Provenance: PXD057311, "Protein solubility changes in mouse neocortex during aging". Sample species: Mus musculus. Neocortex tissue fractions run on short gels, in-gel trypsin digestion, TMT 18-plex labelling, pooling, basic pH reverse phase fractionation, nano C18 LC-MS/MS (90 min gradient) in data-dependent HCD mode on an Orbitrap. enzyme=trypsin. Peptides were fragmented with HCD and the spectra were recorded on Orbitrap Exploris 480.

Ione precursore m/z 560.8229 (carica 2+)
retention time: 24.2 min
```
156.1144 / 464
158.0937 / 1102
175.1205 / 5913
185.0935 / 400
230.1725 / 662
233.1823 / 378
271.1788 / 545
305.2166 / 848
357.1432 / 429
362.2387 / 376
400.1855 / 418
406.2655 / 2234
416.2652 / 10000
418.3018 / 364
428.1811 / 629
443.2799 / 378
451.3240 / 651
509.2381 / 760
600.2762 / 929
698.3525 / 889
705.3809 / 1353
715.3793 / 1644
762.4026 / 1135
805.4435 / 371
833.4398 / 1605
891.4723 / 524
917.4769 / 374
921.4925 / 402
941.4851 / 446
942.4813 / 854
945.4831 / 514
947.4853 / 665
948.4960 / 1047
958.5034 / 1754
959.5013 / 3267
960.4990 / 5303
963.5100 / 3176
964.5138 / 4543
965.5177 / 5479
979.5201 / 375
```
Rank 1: [+304.2071]-TPSDGALR [very strong, 99%]
Error: +9.2 ppm; Cleavages seen: 5 of 7; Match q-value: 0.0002; Source protein: Mitogen-activated protein kinase kinase kinase 10 (Map3k10, Q66L42); Protein's organism: Mus musculus
Interpreted peaks: 416.2652 y4, 175.1205 y1, 406.2655 b1, 715.3793 y7, 833.4398 b6, 705.3809 b4, 762.4026 b5, 158.0937 y1-NH3, 698.3525 y7-NH3, 305.2166 intact tag, 428.1811 int(PSDGA), 271.1788 y2-NH3, 357.1432 int(PSDG), 185.0935 int(PS), 805.4435 a6